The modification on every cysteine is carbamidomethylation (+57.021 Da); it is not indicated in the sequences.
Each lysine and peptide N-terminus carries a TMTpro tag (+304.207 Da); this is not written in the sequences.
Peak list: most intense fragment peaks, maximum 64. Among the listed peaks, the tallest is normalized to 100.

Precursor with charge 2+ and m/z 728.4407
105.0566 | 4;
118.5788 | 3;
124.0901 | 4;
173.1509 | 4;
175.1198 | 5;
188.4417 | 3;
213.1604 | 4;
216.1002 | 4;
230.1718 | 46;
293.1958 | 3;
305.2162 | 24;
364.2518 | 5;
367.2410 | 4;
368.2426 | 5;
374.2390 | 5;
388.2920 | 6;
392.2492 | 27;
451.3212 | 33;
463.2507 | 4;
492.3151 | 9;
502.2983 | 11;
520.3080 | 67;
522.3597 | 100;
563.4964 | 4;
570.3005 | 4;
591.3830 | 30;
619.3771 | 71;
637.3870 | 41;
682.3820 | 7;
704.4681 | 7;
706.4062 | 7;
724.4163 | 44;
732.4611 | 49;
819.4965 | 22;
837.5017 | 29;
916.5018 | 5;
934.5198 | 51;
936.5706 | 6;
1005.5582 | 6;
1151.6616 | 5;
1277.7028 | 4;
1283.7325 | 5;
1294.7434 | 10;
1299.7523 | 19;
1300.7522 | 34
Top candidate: SQVSVEAK
Match confidence: 99%
PTMs: only the fixed ones
Molecular formula: C51[13C]14H112N12[15N]4O20
Monoisotopic mass: 1454.8590 Da
Intensity explained: 66%
Bonds covered: 6 of 7
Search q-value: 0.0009
Measured neutral mass: 1454.867 Da
Residues the ladder does not order: V5-E6
Fragment annotation: [(451.32, "y1 +K"), (522.36, "y2 +A"), (837.50, "y5 +SVE"), (936.57, "y6 +V"), (392.25, "b1 +S"), (520.31, "b2 +Q"), (619.38, "b3 +V"), (706.41, "b4 +S"), (934.52, "b6 +VE"), (1005.56, "b7 +A"), (732.46, "y4-H2O"), (819.50, "y5-H2O"), (502.30, "b2-H2O"), (916.50, "b6-H2O"), (364.25, "a1"), (492.32, "a2"), (591.38, "a3"), (305.22, "intact tag")]

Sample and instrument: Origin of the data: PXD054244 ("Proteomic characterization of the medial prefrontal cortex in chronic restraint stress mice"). Sample organism: Mus musculus. Conditions of this sample: material: medial prefrontal cortex. The digestion used trypsin. The experiment used Orbitrap Fusion Lumos as its mass spectrometer.